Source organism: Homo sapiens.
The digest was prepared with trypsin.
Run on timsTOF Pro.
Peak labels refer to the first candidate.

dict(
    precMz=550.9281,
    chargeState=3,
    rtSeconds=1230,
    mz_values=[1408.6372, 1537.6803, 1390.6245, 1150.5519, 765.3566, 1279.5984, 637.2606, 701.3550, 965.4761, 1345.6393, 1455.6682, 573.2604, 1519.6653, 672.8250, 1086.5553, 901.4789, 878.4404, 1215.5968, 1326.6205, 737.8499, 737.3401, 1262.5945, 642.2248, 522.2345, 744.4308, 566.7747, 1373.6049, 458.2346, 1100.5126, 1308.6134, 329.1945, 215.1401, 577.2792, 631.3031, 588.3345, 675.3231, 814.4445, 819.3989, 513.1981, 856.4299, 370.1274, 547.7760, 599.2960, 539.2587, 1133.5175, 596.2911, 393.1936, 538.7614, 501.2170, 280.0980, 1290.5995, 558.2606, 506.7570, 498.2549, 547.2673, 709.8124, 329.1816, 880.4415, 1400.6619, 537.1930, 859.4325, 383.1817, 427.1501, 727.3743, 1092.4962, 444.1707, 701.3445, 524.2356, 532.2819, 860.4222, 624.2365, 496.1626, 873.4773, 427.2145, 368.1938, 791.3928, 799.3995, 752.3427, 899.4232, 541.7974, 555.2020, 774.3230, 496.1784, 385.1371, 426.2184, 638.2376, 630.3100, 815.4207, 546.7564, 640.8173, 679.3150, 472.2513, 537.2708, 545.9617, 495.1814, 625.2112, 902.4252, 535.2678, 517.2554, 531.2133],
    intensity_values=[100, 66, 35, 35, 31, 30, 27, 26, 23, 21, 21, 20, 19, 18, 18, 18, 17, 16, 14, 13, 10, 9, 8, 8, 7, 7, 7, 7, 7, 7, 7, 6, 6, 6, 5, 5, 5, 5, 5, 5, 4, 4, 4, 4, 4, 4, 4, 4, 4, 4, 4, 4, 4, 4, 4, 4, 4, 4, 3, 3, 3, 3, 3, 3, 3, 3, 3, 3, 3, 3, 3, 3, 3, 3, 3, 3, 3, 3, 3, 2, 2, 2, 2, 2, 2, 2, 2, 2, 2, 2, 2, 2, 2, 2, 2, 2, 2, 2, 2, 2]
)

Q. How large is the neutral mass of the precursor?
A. Computed: 1649.762 Da. Method: (m/z − 1.00728) × 3.

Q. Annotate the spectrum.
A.
ion	m/z
y_3 +M(+15.99)AR	393.1936
y_4 +E	522.2345
y_5 +D	637.2606
y_6 +K	765.3566
y_6++	383.1817
y_7 +L	878.4404
y_8 +S	965.4761
y_9++ +Q	547.2673
y_10 +G	1150.5519
y_11 +E	1279.5984
y_12 +E	1408.6372
y_13 +E	1537.6803
b_4	501.2170
y_3-CH4SO	329.1945
y_4-CH4SO	458.2346
y_5-CH4SO	573.2604
y_6-CH4SO	701.3550
y_7-CH4SO	814.4445
y_7-H2O	860.4222
y_8-CH4SO	901.4789
y_9-NH3++	538.7614
y_10-CH4SO	1086.5553
y_10-NH3	1133.5175
y_10-H2O++	566.7747
y_11-CH4SO	1215.5968
y_12-H2O	1390.6245
y_13-H2O	1519.6653
a_2	215.1401
internal QSL	329.1816
internal EEGQ	444.1707
y_9-NH3++ 13C	539.2587

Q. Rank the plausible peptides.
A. LEEEGQSLKDEM(+15.99)AR
Assignment confidence: secure

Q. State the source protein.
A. Glial fibrillary acidic protein (GFAP, P14136), residues 331 to 344.